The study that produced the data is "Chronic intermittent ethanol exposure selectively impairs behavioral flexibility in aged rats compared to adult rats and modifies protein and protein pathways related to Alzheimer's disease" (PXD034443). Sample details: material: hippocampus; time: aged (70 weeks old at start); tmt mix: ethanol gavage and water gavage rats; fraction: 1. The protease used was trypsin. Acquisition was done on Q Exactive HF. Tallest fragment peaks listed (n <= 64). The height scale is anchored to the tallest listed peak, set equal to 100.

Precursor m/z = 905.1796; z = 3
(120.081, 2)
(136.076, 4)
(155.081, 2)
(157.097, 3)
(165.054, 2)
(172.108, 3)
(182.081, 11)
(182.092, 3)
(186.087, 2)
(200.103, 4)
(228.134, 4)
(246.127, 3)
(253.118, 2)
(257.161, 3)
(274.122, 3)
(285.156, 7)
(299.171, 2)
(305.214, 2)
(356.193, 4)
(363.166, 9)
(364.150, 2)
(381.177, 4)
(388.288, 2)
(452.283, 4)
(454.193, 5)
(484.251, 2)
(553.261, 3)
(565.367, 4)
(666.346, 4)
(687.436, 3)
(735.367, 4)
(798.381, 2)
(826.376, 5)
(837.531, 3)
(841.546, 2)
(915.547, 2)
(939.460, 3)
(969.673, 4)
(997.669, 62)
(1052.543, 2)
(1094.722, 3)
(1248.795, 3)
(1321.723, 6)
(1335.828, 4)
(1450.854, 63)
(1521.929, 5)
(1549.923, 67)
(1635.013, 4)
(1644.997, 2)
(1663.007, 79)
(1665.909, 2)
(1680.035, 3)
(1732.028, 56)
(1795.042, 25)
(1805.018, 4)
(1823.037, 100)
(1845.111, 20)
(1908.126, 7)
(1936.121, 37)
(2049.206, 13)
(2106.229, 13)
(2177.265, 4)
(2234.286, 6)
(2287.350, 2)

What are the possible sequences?
(tmtpro)-FLK(tmtpro)PPGSDVLC(cam)ILGAGVQAY [confident]

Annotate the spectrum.
m/z 120.081: F immonium
m/z 136.076: Y immonium
m/z 155.081: int(PG)
m/z 157.097: int(GV)
m/z 172.108: int(QA-CO)
m/z 182.081: y1
m/z 186.087: int(GAG)
m/z 200.103: int(QA)
m/z 228.134: int(VQ)
m/z 246.127: int(LC(cam)-CO)
m/z 253.118: y2
m/z 274.122: int(LC(cam))
m/z 285.156: int(GVQ)
m/z 299.171: int(VQA)
m/z 305.214: whole tag
m/z 356.193: int(AGVQ)
m/z 363.166: y3-H2O
m/z 364.150: y3-NH3
m/z 381.177: y3
m/z 452.283: b1
m/z 454.193: int(PPGSD)
m/z 553.261: int(PPGSDV)
m/z 565.367: b2
m/z 969.673: a3
m/z 997.669: b3
m/z 1094.722: b4
m/z 1248.795: b6
m/z 1335.828: b7
m/z 1450.854: b8
m/z 1521.929: a9
m/z 1549.923: b9
m/z 1635.013: a10
m/z 1644.997: b10-H2O
m/z 1663.007: b10
m/z 1795.042: a11
m/z 1805.018: b11-H2O
m/z 1823.037: b11
m/z 1908.126: a12
m/z 1936.121: b12
m/z 2049.206: b13
m/z 2106.229: b14
m/z 2177.265: b15
m/z 2234.286: b16

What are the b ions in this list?
b1, b2, b3, b4, b6, b7, b8, b9, b10, b11, b12, b13, b14, b15 and b16.

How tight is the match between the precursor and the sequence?
Error in ppm: 0.0 (calculated m/z 905.1796).

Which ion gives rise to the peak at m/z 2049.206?
m/z 2049.206 = b13; the first 13 residues (FLKPPGSDVLCIL), charge 1+.

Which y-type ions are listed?
y1, y2 and y3.